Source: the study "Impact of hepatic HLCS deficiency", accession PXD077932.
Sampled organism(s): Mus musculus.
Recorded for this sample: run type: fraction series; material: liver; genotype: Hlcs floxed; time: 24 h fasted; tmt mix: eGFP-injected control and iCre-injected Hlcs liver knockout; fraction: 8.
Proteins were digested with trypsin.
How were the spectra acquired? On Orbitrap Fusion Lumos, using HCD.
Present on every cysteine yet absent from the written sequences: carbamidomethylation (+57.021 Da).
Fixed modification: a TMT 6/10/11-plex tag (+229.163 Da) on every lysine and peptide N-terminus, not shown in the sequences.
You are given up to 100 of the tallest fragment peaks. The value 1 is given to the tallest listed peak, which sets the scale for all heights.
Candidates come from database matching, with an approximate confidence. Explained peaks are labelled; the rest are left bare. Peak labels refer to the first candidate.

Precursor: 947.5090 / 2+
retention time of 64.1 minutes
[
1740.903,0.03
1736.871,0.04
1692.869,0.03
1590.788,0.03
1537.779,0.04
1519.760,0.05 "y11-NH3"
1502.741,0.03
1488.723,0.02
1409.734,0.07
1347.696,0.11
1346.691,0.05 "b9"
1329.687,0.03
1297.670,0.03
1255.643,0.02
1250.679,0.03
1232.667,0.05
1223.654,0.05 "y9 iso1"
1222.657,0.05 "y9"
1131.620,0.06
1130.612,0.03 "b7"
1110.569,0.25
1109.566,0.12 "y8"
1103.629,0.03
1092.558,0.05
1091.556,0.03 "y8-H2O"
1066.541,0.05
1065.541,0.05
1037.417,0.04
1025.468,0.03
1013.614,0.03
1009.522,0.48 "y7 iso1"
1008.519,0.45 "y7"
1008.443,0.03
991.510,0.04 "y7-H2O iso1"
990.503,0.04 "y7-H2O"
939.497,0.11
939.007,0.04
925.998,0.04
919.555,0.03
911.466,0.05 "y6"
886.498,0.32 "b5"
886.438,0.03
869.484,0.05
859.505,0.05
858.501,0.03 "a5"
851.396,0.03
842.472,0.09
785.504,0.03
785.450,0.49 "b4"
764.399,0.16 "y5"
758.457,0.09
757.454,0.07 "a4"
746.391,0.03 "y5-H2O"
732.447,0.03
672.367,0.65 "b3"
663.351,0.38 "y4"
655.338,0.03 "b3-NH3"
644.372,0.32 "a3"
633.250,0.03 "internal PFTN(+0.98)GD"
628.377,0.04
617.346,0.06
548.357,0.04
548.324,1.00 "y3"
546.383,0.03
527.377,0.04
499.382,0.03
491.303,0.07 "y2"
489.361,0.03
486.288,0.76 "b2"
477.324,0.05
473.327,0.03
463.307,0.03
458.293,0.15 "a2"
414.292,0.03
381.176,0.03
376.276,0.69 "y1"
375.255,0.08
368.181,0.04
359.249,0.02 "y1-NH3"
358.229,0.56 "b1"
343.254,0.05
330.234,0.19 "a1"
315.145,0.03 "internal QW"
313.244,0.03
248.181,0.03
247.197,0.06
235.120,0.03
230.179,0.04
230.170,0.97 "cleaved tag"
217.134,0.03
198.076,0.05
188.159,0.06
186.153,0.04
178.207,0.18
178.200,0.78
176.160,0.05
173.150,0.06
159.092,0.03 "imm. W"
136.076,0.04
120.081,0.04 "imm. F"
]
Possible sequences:
* QQWITPFTN(+0.98)GDK (confidence 99%)
Modified residues: deamidation on N9; Error: -0.2 ppm; Explained intensity: 69%; Bonds covered: 11 of 11; Protein: Short-chain specific acyl-CoA dehydrogenase, mitochondrial (Acads, Q07417); Position in protein: 137-148